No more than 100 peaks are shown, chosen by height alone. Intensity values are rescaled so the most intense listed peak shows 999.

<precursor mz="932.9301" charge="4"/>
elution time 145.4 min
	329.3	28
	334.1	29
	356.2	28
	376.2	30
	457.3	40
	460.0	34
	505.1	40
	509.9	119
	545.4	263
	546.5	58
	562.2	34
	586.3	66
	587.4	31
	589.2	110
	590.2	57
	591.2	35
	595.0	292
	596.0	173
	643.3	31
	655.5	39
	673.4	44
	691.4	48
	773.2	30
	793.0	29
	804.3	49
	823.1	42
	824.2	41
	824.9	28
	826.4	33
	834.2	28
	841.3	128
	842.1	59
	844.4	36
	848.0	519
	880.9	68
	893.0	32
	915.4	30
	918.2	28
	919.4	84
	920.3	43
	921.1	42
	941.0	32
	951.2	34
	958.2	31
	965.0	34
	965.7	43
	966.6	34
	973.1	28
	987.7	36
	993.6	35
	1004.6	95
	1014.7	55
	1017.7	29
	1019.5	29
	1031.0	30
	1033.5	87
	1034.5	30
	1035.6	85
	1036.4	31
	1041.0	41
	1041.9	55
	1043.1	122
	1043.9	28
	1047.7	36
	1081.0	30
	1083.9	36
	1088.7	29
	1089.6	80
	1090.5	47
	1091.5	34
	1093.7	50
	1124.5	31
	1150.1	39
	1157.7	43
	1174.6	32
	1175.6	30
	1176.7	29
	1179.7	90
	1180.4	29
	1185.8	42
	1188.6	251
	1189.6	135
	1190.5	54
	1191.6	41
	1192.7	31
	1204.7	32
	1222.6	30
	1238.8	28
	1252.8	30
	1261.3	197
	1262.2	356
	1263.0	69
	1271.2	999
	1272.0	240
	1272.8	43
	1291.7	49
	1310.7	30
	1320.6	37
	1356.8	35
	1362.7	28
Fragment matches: y22^2 (1271.2), y22-18^2 (1262.2), b10^2 (595.0), b9^2 (545.4), b10 (1188.6), b10 13C (1189.6), y18^2 (1043.1), b8^2 (509.9), y5 (589.2), b7 (919.4), b9 (1089.6), b4 (586.3), b6 (804.3), b9 13C (1090.5), b5 (673.4), b7 13C (920.3), b4 13C (587.4), b1 (329.3)
Possible sequences:
  (tmt)-VSGISMDVAVPEETGQDPALEVEQC(cam)SC(cam)PPGYR + a sodium ion in place of a proton (+21.982 Da) (site open) (probable)
Protein: Basement membrane-specific heparan sulfate proteoglycan core protein (HSPG2, P98160) | Organism: Homo sapiens

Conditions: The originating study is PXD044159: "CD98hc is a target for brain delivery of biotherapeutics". Sample species: Homo sapiens. The protein sample was treated with trypsin for digestion. Which instrument and fragmentation? Orbitrap Fusion and CID. MS2 resolution: low (0.5 m/z tolerance).